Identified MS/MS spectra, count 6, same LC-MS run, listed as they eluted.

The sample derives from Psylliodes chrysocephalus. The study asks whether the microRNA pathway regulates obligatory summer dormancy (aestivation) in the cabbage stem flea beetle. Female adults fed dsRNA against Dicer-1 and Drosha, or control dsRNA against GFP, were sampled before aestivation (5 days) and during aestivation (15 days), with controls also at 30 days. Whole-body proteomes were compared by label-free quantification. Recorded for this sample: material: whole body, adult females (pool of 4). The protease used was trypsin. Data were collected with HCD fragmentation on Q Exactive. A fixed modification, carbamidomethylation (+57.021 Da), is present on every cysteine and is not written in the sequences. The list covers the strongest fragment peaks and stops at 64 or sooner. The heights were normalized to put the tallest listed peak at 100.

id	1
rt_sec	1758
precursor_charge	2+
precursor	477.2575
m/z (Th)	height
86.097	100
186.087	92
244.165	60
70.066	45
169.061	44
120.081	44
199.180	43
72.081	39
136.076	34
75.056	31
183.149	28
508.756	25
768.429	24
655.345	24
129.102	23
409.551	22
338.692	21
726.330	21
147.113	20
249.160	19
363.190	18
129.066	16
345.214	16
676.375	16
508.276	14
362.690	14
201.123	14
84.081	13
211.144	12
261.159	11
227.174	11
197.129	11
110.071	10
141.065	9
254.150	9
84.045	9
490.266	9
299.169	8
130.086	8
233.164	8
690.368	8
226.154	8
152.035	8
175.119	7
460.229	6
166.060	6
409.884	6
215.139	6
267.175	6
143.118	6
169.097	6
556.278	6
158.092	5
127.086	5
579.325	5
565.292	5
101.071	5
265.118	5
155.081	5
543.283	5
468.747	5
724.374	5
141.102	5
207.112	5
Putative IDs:
1. GQLFYTPK (confidence 0.99)
Calculated mass: 952.5018 Da
Species: Psylliodes chrysocephalus
Interpreted peaks: 70.066 [immonium P], 84.045 [immonium Q-NH3], 84.081 [immonium K-NH3], 86.097 [immonium L/I], 101.071 [immonium Q], 120.081 [immonium F], 129.102 [y1-H2O], 130.086 [y1-NH3], 136.076 [immonium Y], 147.113 [y1], 158.092 [a2], 169.061 [b2-NH3], 186.087 [b2], 226.154 [y2-H2O], 233.164 [internal-LF-CO], 244.165 [y2], 261.159 [internal-LF], 265.118 [internal-YT], 299.169 [b3], 345.214 [y3], 468.747 [precursor-NH3^2], 490.266 [y4-H2O], 508.276 [y4], 655.345 [y5], 768.429 [y6]

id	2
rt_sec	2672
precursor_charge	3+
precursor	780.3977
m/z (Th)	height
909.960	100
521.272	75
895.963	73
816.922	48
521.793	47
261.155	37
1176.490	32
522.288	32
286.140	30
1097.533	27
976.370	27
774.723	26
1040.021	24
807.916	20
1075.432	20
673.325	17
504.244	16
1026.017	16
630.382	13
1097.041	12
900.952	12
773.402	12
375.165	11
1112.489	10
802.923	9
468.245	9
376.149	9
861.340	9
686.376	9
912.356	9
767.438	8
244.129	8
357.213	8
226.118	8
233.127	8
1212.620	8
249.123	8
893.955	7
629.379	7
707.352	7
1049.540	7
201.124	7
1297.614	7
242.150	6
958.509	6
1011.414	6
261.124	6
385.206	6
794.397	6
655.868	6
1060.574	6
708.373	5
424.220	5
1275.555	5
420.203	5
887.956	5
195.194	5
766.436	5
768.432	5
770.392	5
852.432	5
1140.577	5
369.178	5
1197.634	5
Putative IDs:
1. RGIFRPISDISESSSWPYNK (confidence 0.90)
Calculated mass: 2338.1706 Da
Species: Psylliodes chrysocephalus
Interpreted peaks: 201.124 [internal-IS], 233.127 [internal-PY-CO], 244.129 [y2-NH3], 261.124 [internal-PY], 261.155 [y2], 375.165 [internal-PYN], 424.220 [y3], 504.244 [y4-NH3], 521.272 [y4], 521.793 [b9^2], 630.382 [b5], 686.376 [b12^2], 707.352 [y5], 773.402 [b14^2], 774.723 [precursor-NH3^3], 807.916 [b15-H2O^2], 816.922 [b15^2], 900.952 [b16-H2O^2], 909.960 [b16^2], 1040.021 [b18^2], 1097.041 [b19^2], 1097.533 [b19^2 iso1], 1297.614 [y11]

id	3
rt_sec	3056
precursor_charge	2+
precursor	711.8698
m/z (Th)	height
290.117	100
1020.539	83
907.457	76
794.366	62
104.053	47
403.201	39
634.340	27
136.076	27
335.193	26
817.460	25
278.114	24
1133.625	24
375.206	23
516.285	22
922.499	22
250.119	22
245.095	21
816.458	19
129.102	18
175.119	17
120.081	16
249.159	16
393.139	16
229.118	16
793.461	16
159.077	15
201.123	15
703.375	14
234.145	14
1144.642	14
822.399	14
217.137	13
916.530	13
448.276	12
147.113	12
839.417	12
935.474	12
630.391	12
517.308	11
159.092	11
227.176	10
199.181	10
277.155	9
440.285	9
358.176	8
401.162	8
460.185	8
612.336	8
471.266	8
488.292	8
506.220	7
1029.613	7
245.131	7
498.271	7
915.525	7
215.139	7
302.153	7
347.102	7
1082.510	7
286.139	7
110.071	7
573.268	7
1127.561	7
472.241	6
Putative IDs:
1. TGMILLCGEITSK (confidence 0.99)
Calculated mass: 1421.7258 Da
Species: Psylliodes chrysocephalus
Interpreted peaks: 104.053 [immonium M], 129.102 [y1-H2O], 147.113 [y1], 159.077 [b2], 199.181 [internal-IL-CO], 215.139 [internal-IT], 217.137 [internal-MI-CO], 227.176 [internal-IL], 234.145 [y2], 245.131 [internal-MI], 290.117 [b3], 302.153 [internal-GMI], 335.193 [y3], 347.102 [internal-CGE], 375.206 [a4], 403.201 [b4], 448.276 [y4], 460.185 [internal-LCGE], 488.292 [a5], 498.271 [b5-H2O], 516.285 [b5], 634.340 [y6], 794.366 [y7], 907.457 [y8], 1020.539 [y9], 1133.625 [y10]

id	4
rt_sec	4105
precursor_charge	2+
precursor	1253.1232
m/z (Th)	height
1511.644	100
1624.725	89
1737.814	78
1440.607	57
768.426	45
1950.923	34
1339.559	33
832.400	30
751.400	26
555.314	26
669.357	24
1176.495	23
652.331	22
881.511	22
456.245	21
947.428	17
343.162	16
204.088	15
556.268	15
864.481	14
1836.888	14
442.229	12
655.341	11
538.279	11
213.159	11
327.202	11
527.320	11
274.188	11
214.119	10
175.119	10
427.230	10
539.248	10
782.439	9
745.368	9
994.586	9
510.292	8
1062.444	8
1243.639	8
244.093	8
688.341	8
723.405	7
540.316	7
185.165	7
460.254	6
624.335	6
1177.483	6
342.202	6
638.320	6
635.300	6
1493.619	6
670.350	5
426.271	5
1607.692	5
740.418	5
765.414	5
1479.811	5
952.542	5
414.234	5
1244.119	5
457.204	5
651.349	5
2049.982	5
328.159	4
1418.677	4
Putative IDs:
1. IVENVNVIIATYNDDSGPMGEVR (confidence 0.99)
Calculated mass: 2504.2217 Da
Species: Psylliodes chrysocephalus
Interpreted peaks: 175.119 [y1], 185.165 [a2], 213.159 [b2], 214.119 [internal-NV], 244.093 [internal-EN], 274.188 [y2], 327.202 [internal-NVI], 328.159 [internal-NVN], 342.202 [b3], 343.162 [internal-VEN], 426.271 [internal-VNVI], 427.230 [internal-NVNV], 442.229 [internal-VENV], 456.245 [b4], 457.204 [internal-ENVN], 460.254 [y4], 527.320 [a5], 555.314 [b5], 651.349 [b6-H2O], 652.331 [b6-NH3], 669.357 [b6], 688.341 [y6], 745.368 [y7], 751.400 [b7-NH3], 768.426 [b7], 832.400 [y8], 864.481 [b8-NH3], 881.511 [b8], 947.428 [y9], 994.586 [b9], 1062.444 [y10], 1176.495 [y11], 1244.119 [precursor-H2O^2], 1339.559 [y12], 1440.607 [y13], 1511.644 [y14], 1607.692 [y15-NH3], 1624.725 [y15], 1737.814 [y16], 1836.888 [y17], 1950.923 [y18], 2049.982 [y19]

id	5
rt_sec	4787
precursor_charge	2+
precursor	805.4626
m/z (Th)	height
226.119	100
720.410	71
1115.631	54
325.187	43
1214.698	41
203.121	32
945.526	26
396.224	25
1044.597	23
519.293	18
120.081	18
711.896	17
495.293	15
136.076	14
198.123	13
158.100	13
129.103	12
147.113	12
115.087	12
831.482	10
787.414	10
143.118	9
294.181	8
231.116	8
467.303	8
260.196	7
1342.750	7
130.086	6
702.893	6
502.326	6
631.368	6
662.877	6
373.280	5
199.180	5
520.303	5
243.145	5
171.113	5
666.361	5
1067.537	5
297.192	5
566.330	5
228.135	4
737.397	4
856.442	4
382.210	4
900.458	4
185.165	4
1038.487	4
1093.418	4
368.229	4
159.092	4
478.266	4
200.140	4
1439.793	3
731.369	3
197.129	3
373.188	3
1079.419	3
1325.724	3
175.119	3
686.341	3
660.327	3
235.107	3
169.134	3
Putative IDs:
1. GLPQVAVNSLEELLK (confidence 0.99)
Calculated mass: 1608.9087 Da
Species: Psylliodes chrysocephalus
Interpreted peaks: 129.103 [y1-H2O], 130.086 [y1-NH3], 143.118 [a2], 147.113 [y1], 171.113 [b2], 198.123 [internal-PQ-CO], 200.140 [internal-QV-CO], 226.119 [internal-PQ], 228.135 [internal-QV], 260.196 [y2], 325.187 [internal-PQV], 368.229 [a4], 373.280 [y3], 396.224 [b4], 478.266 [b5-NH3], 495.293 [b5], 502.326 [y4], 566.330 [b6], 631.368 [y5], 662.877 [y12-H2O^2], 711.896 [y13-NH3^2], 720.410 [y13^2], 831.482 [y7], 945.526 [y8], 1044.597 [y9], 1115.631 [y10], 1214.698 [y11], 1325.724 [y12-NH3], 1342.750 [y12]

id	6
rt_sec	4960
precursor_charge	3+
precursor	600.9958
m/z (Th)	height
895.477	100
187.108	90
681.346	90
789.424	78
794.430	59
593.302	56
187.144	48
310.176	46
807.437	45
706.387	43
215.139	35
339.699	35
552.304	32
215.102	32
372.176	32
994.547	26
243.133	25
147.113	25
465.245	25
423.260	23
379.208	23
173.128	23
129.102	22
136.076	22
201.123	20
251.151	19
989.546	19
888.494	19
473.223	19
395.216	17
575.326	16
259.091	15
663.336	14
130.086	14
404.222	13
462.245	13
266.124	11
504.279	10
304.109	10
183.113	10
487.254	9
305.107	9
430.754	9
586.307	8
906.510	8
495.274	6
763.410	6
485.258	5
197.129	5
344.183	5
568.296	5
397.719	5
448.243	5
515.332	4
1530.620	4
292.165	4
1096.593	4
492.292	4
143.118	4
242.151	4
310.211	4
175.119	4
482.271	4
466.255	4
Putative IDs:
1. DVIHQLTVTLEELYK (confidence 0.99)
Calculated mass: 1799.9669 Da
Species: Psylliodes chrysocephalus
Interpreted peaks: 129.102 [y1-H2O], 130.086 [y1-NH3], 136.076 [immonium Y], 147.113 [y1], 173.128 [internal-TV-CO], 183.113 [internal-TV-H2O], 187.108 [a2], 187.144 [internal-LT-CO], 197.129 [internal-LT-H2O], 201.123 [internal-TV], 215.102 [b2], 215.139 [internal-LT], 242.151 [internal-QL], 243.133 [internal-LE], 251.151 [internal-IH], 259.091 [internal-EE], 266.124 [internal-HQ], 292.165 [y2-H2O], 310.176 [y2], 344.183 [internal-TLE], 372.176 [internal-LEE], 379.208 [internal-IHQ], 395.216 [b7-H2O^2], 397.719 [y6^2], 404.222 [b7^2], 423.260 [y3], 448.243 [y7^2], 465.245 [b4], 473.223 [internal-TLEE], 485.258 [internal-LEEL], 492.292 [internal-IHQL], 495.274 [b9-H2O^2], 504.279 [b9^2], 552.304 [y4], 593.302 [b5], 663.336 [y5-H2O], 681.346 [y5], 706.387 [b6], 789.424 [b7-H2O], 794.430 [y6], 807.437 [b7], 888.494 [b8-H2O], 895.477 [y7], 906.510 [b8], 989.546 [b9-H2O], 994.547 [y8]